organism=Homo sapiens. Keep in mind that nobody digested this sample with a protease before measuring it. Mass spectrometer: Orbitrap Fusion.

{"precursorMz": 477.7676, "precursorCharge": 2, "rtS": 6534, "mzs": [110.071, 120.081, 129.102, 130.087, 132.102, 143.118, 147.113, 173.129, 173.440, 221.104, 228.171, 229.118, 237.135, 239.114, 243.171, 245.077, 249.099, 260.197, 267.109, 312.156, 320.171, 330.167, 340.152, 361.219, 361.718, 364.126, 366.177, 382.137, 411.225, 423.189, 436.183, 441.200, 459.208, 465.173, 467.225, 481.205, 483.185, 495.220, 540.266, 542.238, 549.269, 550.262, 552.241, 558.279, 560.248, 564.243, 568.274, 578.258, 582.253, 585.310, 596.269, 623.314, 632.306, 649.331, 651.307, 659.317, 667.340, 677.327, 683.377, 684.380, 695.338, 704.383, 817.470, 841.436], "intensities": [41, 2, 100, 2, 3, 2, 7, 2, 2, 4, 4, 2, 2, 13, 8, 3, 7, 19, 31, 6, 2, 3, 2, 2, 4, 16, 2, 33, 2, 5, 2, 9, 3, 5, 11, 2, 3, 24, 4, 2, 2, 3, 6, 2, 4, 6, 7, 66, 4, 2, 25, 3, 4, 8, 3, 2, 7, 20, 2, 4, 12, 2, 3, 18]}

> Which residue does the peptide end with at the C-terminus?
The residue is lysine (K).

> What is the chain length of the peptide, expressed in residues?
Number of residues: 8.

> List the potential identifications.
#1 HEDLSLLK | 0.90

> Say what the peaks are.
147.113: y(1) | 260.197: y(2) | 817.470: y(7) | 267.109: b(2) | 382.137: b(3) | 495.220: b(4) | 582.253: b(5) | 695.338: b(6) | 129.102: y(1)-H2O | 130.087: y(1)-NH3 | 243.171: y(2)-NH3 | 249.099: b(2)-H2O | 364.126: b(3)-H2O | 564.243: b(5)-H2O | 677.327: b(6)-H2O | 239.114: a(2) | 467.225: a(4) | 667.340: a(6) | 229.118: DL internal | 245.077: ED internal | 110.071: H immonium

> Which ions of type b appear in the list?
b2, b3, b4, b5 and b6.

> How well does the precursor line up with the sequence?
The error is +2.6 ppm, given a calculated m/z of 477.7664.